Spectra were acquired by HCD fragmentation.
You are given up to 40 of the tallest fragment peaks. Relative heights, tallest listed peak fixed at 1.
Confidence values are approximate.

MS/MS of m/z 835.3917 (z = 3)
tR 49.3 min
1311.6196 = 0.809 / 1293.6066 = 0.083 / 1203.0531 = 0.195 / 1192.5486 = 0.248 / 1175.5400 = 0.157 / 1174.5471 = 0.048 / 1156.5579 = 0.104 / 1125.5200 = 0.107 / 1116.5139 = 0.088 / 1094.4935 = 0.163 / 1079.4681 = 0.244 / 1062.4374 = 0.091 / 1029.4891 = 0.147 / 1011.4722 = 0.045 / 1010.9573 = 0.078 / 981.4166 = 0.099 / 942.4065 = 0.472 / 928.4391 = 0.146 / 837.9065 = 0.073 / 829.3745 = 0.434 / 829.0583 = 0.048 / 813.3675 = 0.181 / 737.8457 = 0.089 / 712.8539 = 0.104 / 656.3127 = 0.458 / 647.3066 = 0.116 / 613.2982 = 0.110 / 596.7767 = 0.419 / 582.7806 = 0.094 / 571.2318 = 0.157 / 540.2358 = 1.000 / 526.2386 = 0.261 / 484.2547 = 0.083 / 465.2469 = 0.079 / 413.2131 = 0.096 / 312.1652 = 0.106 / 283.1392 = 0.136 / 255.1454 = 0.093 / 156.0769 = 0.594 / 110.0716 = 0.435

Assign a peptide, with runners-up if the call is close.
[Acetyl]-GDLEDLEEHLPGQTVSEEATGVH
Chance of being right: 0.90

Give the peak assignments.
immonium H	110.0716
y1+	156.0769
y2+	255.1454
PGQ internal	283.1392
y3+	312.1652
y4+	413.2131
y5+	484.2547
y6+	613.2982
y13-H2O++	647.3066
y13++	656.3127
y14++	712.8539
y8+	829.3745
y9+	928.4391
b18++	1010.9573
y10-H2O+	1011.4722
y10+	1029.4891
b9-H2O+	1062.4374
b21-H2O++	1116.5139
b21++	1125.5200
b10-H2O+	1175.5400
y22++	1203.0531
y13-H2O+	1293.6066
y13+	1311.6196

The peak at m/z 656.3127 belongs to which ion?
Identity of m/z 656.3127: y13++ - the last 13 residues (PGQTVSEEATGVH), charge 2+.

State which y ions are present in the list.
y1, y2, y3, y4, y5, y6, y8, y9, y10, y13, y14 and y22.

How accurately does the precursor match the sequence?
m/z calculated: 835.3856. Resulting error: +7.3 ppm.

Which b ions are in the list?
b18 and b21.